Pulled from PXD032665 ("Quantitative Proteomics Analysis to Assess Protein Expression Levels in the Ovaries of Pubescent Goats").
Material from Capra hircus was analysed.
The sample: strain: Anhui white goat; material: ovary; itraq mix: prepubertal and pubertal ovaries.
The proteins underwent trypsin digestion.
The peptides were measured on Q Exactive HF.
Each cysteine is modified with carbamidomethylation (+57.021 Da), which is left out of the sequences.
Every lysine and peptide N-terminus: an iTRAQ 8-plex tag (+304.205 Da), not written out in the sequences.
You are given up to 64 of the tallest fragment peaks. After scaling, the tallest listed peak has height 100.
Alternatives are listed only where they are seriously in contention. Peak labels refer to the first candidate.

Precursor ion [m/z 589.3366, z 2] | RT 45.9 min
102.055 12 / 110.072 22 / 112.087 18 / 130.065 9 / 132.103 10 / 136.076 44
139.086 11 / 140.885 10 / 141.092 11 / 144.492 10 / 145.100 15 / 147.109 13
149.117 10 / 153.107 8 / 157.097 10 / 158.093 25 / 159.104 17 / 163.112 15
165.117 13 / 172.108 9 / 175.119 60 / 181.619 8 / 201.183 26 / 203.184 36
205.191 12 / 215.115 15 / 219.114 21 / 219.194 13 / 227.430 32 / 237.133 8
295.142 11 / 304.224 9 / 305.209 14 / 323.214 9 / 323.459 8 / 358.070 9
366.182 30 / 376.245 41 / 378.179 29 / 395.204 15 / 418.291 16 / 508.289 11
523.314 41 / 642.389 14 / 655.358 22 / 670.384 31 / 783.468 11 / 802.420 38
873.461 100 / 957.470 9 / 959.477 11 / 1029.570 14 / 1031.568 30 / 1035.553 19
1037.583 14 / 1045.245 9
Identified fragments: 175.12 [y1 +R], 395.20 [y3 +YG], 508.29 [y4 +I], 655.36 [y5 +F], 802.42 [y6 +F], 376.25 [b1 +A], 523.31 [b2 +F], 670.38 [b3 +F], 783.47 [b4 +I], 158.09 [y1-NH3], 215.12 [y2-NH3], 378.18 [y3-NH3], 642.39 [a3], 112.09 [immonium R-NH3], 136.08 [immonium Y], 305.21 [cleaved tag]
Shortlist:
1. AFFIYGR: confident, 98%
Formula: C51[13C]7H84N13[15N]O12; Bonds covered: 5 of 6; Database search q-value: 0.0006; Measured neutral mass: 1176.659 Da